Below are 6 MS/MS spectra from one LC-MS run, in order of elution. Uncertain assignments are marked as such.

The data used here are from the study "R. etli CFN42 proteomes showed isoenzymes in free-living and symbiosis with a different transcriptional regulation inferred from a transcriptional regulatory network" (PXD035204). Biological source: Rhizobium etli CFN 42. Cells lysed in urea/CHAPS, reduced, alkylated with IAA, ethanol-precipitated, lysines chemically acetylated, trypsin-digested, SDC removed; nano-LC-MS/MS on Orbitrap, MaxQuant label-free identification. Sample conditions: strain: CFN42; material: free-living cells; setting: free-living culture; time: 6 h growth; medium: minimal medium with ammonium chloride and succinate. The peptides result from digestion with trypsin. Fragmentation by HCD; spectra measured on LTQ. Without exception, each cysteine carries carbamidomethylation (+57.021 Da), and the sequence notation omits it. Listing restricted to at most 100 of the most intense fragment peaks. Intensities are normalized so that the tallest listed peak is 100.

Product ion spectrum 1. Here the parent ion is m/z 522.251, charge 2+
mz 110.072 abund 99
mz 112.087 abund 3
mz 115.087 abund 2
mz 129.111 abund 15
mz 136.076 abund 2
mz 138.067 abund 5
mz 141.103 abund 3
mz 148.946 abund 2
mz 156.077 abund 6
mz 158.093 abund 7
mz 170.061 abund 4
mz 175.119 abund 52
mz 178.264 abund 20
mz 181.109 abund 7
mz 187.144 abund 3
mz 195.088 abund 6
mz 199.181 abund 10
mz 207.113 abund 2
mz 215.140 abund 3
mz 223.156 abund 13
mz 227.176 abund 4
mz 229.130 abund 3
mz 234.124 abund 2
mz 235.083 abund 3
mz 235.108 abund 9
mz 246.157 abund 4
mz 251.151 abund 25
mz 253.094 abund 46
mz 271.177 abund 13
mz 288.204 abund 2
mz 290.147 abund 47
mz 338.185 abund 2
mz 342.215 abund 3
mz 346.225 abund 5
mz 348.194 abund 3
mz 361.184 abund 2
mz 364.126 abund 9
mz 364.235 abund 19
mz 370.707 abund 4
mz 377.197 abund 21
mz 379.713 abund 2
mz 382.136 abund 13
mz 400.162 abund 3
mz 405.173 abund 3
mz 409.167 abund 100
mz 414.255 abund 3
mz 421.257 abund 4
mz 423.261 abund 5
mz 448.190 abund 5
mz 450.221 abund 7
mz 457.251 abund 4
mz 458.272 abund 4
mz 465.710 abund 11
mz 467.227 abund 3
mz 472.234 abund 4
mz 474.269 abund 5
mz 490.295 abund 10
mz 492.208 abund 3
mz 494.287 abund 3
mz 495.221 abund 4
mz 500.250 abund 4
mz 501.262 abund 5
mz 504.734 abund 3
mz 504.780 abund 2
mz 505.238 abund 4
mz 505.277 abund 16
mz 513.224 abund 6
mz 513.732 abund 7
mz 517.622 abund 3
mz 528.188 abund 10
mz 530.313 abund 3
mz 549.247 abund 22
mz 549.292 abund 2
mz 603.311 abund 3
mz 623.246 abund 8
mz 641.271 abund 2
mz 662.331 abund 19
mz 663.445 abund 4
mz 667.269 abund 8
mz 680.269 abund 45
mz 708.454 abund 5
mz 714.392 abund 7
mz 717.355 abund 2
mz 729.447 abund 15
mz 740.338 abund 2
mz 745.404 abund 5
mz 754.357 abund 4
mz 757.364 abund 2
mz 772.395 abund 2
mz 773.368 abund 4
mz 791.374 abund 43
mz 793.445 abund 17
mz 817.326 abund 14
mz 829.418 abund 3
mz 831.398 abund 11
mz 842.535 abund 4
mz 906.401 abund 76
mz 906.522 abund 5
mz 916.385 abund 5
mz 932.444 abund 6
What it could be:
  LLHGMSN[+0.9840]DR, probability 99%
Theoretical neutral mass: 1042.4866 Da
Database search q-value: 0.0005
From protein: Magnesium transporter MgtE (mgtE, Q2KAL9)
Position in protein: 80-88
Interpreted peaks:
imm(H): 110.072
imm(R-NH3): 112.087
y1-NH3: 158.093
y1: 175.119
internal HG: 195.088
a2: 199.181
internal LH-CO: 223.156
b2: 227.176
internal LH: 251.151
y2: 290.147
b3-H2O: 346.225
b3: 364.235
y7-H2O^2+: 400.162
y3: 405.173
y7^2+: 409.167
b4: 421.257
y8^2+: 465.710
y4: 492.208
y5: 623.246
y6: 680.269
b7: 754.357
y7: 817.326

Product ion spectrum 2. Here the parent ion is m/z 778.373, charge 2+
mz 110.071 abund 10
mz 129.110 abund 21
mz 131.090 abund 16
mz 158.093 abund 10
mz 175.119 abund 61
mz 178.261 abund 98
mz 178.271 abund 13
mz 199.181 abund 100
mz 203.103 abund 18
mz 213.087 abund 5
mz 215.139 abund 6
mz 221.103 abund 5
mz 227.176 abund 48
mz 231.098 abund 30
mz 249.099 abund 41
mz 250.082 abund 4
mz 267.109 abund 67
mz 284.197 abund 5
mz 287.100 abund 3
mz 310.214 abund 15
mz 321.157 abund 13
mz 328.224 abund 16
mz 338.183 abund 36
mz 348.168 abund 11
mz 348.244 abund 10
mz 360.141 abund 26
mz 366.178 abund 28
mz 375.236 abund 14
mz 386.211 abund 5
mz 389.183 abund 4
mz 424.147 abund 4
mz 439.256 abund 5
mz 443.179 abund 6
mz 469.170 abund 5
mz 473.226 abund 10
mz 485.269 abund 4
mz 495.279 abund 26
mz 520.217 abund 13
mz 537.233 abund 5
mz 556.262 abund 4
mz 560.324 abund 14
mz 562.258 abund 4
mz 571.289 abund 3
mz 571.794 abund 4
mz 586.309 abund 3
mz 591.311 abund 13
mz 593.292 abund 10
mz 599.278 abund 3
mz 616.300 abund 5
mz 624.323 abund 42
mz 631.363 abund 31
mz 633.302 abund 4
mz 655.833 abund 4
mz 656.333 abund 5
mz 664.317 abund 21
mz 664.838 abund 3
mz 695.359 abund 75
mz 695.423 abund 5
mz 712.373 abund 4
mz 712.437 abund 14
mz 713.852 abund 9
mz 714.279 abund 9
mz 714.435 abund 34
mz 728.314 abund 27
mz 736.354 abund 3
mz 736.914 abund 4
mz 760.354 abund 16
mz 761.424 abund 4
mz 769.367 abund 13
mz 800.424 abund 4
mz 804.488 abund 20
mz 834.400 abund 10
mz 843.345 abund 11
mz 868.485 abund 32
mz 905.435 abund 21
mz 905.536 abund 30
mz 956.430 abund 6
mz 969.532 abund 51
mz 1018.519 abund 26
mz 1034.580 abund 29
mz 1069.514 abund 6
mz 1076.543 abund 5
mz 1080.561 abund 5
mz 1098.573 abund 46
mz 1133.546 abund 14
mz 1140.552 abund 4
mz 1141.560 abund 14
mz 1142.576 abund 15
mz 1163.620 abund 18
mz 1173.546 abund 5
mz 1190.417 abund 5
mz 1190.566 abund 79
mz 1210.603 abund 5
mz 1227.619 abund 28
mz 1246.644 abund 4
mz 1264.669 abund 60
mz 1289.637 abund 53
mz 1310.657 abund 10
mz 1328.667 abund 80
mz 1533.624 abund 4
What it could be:
  EHVGDLAQN[+0.9840]TDLSR, probability 55%
  EHVGDLAQ[+0.9840]NTDLSR, probability 45%
The doubt is over which residue is modified.
From protein: ATP-dependent protease ATPase subunit HslU (hslU, Q2KE54)
Position in protein: 419-432
Interpreted peaks (first sequence):
imm(H): 110.071
y1-NH3: 158.093
y1: 175.119
b2-H2O: 249.099
b2: 267.109
a3: 338.183
b3-H2O: 348.168
b3: 366.178
y3: 375.236
b5-H2O: 520.217
y5: 591.311
b6-H2O: 633.302
y13^2+: 713.852
precursor-H2O^2+: 769.367
y7: 834.400
y8: 905.435
y9: 1018.519
y10: 1133.546
y11-NH3: 1173.546
y11: 1190.566
y12: 1289.637

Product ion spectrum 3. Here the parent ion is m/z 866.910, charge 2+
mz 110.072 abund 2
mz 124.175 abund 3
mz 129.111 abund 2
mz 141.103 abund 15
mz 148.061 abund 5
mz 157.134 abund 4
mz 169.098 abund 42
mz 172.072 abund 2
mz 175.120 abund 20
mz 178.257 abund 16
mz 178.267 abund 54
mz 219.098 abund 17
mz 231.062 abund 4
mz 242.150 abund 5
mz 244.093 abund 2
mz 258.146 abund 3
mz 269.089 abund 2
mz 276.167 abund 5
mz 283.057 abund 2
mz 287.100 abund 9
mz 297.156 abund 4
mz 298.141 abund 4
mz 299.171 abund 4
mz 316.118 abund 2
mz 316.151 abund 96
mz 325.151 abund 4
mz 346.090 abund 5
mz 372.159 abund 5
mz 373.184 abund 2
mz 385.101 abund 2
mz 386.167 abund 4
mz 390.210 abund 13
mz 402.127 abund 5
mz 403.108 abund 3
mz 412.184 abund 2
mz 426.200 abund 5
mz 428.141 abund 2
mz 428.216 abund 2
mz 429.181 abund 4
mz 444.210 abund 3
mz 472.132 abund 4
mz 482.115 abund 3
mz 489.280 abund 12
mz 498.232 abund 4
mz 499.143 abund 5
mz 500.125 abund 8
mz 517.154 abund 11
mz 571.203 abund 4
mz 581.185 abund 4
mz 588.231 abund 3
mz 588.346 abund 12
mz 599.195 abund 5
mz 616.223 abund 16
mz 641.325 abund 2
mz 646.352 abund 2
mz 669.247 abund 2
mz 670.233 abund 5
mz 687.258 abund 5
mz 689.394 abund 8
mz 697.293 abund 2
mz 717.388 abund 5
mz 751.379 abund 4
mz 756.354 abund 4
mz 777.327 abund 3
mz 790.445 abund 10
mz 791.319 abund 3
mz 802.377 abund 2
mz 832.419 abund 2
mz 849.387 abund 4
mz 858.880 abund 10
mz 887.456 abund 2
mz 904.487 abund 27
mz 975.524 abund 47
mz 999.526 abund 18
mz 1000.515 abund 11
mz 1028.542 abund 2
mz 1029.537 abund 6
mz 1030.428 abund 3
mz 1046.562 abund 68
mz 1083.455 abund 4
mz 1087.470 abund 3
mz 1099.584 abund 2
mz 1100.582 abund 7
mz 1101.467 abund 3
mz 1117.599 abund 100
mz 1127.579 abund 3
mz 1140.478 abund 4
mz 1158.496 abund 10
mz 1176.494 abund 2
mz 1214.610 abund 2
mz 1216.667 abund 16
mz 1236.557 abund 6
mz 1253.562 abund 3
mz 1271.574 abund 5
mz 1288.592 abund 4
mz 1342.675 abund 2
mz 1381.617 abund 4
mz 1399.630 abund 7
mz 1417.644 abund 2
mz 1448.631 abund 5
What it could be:
  DDN[+0.9840]GNVAAANTTVVNTR, probability 99%
Theoretical neutral mass: 1731.8024 Da
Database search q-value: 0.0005
From protein: mannose-1-phosphate guanylyltransferase (noeJ, Q2K578)
Position in protein: 299-315
Interpreted peaks:
internal GN: 172.072
y1: 175.120
b2: 231.062
internal VAA: 242.150
y2: 276.167
internal N[+0.9840]GN: 287.100
b3: 346.090
y3-NH3: 373.184
b4-H2O: 385.101
internal N[+0.9840]GNV: 386.167
y3: 390.210
internal DN[+0.9840]GN: 402.127
b4: 403.108
y4: 489.280
b5-H2O: 499.143
b5-NH3: 500.125
b5: 517.154
a6: 588.231
y5: 588.346
b6-NH3: 599.195
b6: 616.223
b7-H2O: 669.247
b7-NH3: 670.233
b7: 687.258
y6: 689.394
y7: 790.445
y8-NH3: 887.456
y8: 904.487
y9: 975.524
y10-H2O: 1028.542
y10-NH3: 1029.537
y10: 1046.562
y11-H2O: 1099.584
y11-NH3: 1100.582
y11: 1117.599
y12: 1216.667

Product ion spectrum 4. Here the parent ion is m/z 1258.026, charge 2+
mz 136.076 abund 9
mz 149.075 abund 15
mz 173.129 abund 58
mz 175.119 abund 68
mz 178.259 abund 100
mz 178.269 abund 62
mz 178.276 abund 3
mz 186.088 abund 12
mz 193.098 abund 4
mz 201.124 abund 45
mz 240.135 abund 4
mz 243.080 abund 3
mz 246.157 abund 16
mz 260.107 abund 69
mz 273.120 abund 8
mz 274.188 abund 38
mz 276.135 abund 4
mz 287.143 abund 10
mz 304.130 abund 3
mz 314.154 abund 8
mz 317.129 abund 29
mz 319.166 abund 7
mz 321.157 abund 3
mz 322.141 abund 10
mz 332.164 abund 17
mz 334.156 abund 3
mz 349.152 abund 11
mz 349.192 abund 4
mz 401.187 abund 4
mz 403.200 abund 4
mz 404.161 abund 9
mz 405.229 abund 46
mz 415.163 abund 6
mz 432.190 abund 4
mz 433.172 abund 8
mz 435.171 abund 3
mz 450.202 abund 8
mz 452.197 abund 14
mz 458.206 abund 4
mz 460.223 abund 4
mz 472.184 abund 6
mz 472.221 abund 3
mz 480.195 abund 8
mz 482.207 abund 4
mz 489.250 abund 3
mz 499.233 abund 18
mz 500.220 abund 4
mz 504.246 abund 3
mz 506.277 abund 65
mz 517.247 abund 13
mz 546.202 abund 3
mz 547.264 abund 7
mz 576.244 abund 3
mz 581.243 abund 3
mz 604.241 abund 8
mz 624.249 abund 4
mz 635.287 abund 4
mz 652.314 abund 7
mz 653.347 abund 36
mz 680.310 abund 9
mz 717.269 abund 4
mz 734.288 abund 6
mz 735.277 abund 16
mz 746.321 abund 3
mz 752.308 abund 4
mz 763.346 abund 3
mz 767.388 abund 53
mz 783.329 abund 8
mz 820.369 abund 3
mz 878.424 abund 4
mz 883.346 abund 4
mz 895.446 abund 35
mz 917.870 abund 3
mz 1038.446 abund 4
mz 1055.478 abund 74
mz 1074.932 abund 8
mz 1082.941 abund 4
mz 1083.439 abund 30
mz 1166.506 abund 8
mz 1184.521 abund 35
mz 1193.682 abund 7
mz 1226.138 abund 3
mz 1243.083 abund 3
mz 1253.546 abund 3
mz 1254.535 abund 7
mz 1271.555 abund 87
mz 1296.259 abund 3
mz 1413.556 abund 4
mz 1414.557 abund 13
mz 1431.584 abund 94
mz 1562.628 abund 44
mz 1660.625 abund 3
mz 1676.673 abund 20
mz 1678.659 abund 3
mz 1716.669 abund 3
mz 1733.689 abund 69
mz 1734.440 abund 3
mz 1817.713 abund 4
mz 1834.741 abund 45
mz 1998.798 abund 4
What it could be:
  SIMQGYTGNMCSECQNFTMVR at M+1, probability 99%
Theoretical neutral mass: 2513.0266 Da
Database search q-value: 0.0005
From protein: Vitamin B12-dependent ribonucleotide reductase (nrd, Q2K9D8)
Position in protein: 1234-1254
Interpreted peaks:
imm(Y): 136.076
a2: 173.129
y1: 175.119
internal QG: 186.088
b2: 201.124
internal MQ: 260.107
internal TGN: 273.120
y2: 274.188
internal GYT-H2O: 304.130
b3-H2O: 314.154
internal MQG: 317.129
internal GYT: 322.141
b3: 332.164
internal QGY: 349.152
internal TGNM: 404.161
y3: 405.229
internal QGYT: 450.202
b4: 460.223
internal MQGY: 480.195
y4-NH3: 489.250
b5-H2O: 499.233
b5-NH3: 500.220
y4: 506.277
b5: 517.247
a6: 652.314
y5: 653.347
b6: 680.310
b7-H2O: 763.346
y6: 767.388
b8-H2O: 820.369
y7-NH3: 878.424
y7: 895.446
y15^2+: 917.870
y8-NH3: 1038.446
y8: 1055.478
y18-H2O^2+: 1082.941
y18-H2O^2+ 13C: 1083.439
y9-H2O: 1166.506
y9: 1184.521
y10-H2O: 1253.546
y10-NH3: 1254.535
y10: 1271.555
y11-NH3: 1414.557
y11: 1431.584
y12: 1562.628
y13: 1676.673
y14-NH3: 1716.669
y14: 1733.689
y15-NH3: 1817.713
y15: 1834.741

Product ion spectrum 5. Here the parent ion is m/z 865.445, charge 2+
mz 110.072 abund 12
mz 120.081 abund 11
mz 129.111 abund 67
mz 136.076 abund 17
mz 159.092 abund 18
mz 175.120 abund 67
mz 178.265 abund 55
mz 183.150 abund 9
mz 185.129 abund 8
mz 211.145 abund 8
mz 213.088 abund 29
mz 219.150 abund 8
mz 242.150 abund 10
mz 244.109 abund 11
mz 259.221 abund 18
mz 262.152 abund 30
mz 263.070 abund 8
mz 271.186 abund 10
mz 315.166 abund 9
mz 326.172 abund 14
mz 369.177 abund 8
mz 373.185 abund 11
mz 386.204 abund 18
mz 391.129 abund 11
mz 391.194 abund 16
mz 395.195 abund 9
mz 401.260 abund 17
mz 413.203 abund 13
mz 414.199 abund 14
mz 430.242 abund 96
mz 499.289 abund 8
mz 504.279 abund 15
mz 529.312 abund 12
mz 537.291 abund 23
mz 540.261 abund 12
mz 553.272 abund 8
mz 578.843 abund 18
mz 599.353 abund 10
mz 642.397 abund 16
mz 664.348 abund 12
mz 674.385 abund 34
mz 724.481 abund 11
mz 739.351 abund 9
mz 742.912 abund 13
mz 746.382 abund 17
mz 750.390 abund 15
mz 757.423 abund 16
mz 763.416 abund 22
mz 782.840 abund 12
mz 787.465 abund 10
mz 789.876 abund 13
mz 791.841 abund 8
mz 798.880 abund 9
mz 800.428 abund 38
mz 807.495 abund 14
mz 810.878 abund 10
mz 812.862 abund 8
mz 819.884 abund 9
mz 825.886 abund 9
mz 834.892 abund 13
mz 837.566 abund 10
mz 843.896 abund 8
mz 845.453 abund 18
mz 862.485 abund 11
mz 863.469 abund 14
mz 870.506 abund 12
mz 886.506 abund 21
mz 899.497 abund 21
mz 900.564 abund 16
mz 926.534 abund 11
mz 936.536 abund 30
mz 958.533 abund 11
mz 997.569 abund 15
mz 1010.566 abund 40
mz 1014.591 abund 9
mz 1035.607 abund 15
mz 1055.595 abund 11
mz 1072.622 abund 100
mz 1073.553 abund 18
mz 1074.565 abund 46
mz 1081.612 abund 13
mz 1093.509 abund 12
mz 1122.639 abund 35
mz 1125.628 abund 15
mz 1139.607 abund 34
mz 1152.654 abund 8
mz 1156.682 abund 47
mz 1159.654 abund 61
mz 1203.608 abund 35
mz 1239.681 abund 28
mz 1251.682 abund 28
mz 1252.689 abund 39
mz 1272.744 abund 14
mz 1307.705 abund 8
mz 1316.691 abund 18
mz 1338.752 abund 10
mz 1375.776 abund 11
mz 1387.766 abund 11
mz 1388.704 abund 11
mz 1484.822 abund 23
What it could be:
  AGN[+0.9840]GLLEGM[+15.9949]LDLVPSAR, probability 90%
Theoretical neutral mass: 1728.8716 Da
From protein: Uracil phosphoribosyltransferase (upp, B3PXN0)
Position in protein: 80-96
Interpreted peaks:
y1: 175.120
a5: 386.204
b5: 414.199
y4: 430.242
y5: 529.312
y6: 642.397
y7: 757.423
y8: 870.506
y10-CH4SO: 1010.566
y10: 1074.565
y11-CH4SO: 1139.607
y11: 1203.608
y12-CH4SO: 1252.689
y12: 1316.691

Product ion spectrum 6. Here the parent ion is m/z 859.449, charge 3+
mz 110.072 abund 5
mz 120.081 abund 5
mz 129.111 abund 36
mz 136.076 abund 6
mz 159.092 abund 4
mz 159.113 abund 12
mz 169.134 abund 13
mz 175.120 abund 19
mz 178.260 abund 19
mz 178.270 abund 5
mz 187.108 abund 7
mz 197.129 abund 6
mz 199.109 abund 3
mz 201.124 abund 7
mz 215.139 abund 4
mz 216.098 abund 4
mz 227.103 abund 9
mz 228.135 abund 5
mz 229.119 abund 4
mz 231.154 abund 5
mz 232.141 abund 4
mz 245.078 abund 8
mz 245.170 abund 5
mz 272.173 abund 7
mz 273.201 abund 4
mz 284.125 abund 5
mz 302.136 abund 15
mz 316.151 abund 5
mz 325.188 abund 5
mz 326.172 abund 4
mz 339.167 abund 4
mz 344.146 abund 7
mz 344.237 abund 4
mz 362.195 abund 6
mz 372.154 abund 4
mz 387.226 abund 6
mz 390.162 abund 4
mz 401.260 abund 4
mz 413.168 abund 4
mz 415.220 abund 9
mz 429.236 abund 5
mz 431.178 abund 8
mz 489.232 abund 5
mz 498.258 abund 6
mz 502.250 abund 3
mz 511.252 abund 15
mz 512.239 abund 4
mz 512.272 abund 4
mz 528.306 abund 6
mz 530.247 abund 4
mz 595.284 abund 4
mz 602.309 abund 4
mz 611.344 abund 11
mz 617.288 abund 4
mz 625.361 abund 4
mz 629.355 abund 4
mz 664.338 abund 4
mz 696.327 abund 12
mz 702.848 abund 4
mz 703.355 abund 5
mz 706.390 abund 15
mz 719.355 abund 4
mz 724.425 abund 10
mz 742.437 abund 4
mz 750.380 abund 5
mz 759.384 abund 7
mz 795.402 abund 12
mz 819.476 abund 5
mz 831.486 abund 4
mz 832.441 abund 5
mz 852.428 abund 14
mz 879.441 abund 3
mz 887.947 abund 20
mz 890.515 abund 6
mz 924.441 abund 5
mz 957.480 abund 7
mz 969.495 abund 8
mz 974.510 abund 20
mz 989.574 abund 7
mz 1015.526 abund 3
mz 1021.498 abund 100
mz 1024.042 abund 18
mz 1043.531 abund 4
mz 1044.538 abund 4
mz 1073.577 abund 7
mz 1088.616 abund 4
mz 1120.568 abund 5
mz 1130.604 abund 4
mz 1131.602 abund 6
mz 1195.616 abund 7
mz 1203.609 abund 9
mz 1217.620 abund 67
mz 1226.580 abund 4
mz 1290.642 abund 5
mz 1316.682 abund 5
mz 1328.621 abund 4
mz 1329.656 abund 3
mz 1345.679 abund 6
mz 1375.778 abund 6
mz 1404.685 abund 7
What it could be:
  VSDILTISSSQVQPVPEVTASFDR at M+1, probability 99%
Theoretical neutral mass: 2574.3177 Da
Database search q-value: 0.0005
From protein: Chemotaxis signal transduction protein (cheW5, Q2K3I6)
Position in protein: 102-125
Interpreted peaks:
imm(F): 120.081
a2: 159.113
internal PV-CO: 169.134
y1: 175.120
b2: 187.108
internal PV: 197.129
internal PE-CO: 199.109
internal IS: 201.124
internal LT: 215.139
internal SQ: 216.098
internal PE: 227.103
internal QV: 228.135
internal DI: 229.119
b3-H2O: 284.125
b3: 302.136
internal SDI: 316.151
internal VQP: 325.188
internal VPE: 326.172
a4: 387.226
internal SSSQ: 390.162
b4: 415.220
internal SDIL: 429.236
internal PEVTA: 498.258
y9-H2O^2+: 502.250
y9^2+: 511.252
b5: 528.306
y5: 595.284
b6-H2O: 611.344
b6: 629.355
y12-H2O^2+: 664.338
y6: 696.327
b7-H2O: 724.425
b7: 742.437
y7: 795.402
y8: 924.441
y9: 1021.498
y10: 1120.568
b11: 1131.602
y11: 1217.620
y12: 1345.679